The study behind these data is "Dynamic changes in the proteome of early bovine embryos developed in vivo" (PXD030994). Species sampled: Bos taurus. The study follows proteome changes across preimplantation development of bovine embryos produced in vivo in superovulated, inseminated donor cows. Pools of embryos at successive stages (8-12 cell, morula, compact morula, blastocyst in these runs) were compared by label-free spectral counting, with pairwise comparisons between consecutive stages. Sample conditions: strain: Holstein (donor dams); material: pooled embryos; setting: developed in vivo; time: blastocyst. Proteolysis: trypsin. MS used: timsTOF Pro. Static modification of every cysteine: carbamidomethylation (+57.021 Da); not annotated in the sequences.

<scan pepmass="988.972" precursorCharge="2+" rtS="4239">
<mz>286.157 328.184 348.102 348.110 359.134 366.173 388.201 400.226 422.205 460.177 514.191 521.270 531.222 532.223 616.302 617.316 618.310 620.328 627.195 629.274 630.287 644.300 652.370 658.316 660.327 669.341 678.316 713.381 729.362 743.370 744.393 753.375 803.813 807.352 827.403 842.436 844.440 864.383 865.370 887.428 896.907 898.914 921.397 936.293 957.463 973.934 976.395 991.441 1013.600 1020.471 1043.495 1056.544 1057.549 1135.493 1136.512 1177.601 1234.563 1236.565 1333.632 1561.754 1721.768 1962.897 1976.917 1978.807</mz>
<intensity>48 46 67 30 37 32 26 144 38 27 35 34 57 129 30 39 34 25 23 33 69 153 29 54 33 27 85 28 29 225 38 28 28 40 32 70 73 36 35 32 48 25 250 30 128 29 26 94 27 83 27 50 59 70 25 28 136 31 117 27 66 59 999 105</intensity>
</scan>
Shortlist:
- LAACDIVVDVGGEYDPQR, 99%
Modified residues: only the fixed ones
Monoisotopic mass: 1975.9309 Da
Explained intensity: 64%
Cleavages seen: 13 of 17
Fragment annotation:
| m/z | ion |
|---|---|
| 400.23 | y3 |
| 678.32 | y5 |
| 807.35 | y6 |
| 864.38 | y7 |
| 921.40 | y8 |
| 1020.47 | y9 |
| 1135.49 | y10 |
| 1234.56 | y11 |
| 1333.63 | y12 |
| 1561.75 | y14 |
| 1721.77 | y15 |
| 896.91 | y16²⁺ |
| 531.22 | b5 |
| 644.30 | b6 |
| 743.37 | b7 |
| 842.44 | b8 |
| 957.46 | b9 |
| 1056.54 | b10 |
| 658.32 | y12-H2O²⁺ |
| 1976.92 | prec |
| 328.18 | internal-DIV |
| 1057.55 | b10 M+1 |